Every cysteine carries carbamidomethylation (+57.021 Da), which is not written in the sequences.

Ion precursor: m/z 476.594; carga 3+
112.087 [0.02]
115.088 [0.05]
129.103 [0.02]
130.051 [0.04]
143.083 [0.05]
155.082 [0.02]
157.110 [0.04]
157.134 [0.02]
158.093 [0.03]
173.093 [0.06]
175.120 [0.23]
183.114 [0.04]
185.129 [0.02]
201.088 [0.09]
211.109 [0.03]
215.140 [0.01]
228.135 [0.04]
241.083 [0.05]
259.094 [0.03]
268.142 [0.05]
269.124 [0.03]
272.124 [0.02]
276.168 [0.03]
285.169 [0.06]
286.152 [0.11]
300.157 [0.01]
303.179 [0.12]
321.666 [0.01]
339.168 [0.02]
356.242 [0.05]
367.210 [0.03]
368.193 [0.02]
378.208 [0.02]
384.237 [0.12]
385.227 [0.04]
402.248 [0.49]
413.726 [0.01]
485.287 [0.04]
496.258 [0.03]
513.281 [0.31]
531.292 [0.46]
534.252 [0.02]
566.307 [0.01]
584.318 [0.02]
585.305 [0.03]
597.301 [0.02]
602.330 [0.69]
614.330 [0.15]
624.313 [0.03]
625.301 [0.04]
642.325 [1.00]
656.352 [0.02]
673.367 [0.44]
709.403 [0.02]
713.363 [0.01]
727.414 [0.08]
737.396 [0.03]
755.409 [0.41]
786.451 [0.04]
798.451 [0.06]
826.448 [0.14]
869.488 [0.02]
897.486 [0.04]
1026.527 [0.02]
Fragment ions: 175.12 = y1 +R, 303.18 = y2 +Q, 402.25 = y3 +V, 531.29 = y4 +E, 602.33 = y5 +A, 673.37 = y6 +A, 786.45 = y7 +L, 285.17 = b2 +RQ, 384.24 = b3 +V, 513.28 = b4 +E, 642.33 = b5 +E, 321.67 = b5²⁺, 755.41 = b6 +L, 378.21 = b6²⁺, 826.45 = b7 +A, 413.73 = b7²⁺, 897.49 = b8 +A, 1026.53 = b9 +E, 157.11 = y1-H2O, 158.09 = y1-NH3, 286.15 = y2-NH3, 584.32 = y5-H2O, 585.31 = y5-NH3, 268.14 = b2-NH3, 367.21 = b3-NH3, 496.26 = b4-NH3, 624.31 = b5-H2O, 625.30 = b5-NH3, 737.40 = b6-H2O, 356.24 = a3, 485.29 = a4, 614.33 = a5, 727.41 = a6, 798.45 = a7, 869.49 = a8, 115.09 = internal-AA-CO, 143.08 = internal-AA, 157.13 = internal-LA-CO, 173.09 = internal-AE-CO, 185.13 = internal-LA, 201.09 = internal-AE, 228.14 = internal-QV, 241.08 = internal-EE-H2O, 259.09 = internal-EE, 272.12 = internal-AAE, 300.16 = internal-AEV, 112.09 = imm. R-NH3
Candidate peptides: {"RQVEELAAEVQR": 0.99}
PTMs: none; Explained intensity: 94%; Bond coverage: 10 of 11; Protein: Protein HEXIM2 (HEXIM2, Q96MH2); Protein positions: 247-258; Precursor neutral mass: 1426.760 Da

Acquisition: organism=Homo sapiens. Spectra were acquired by HCD fragmentation.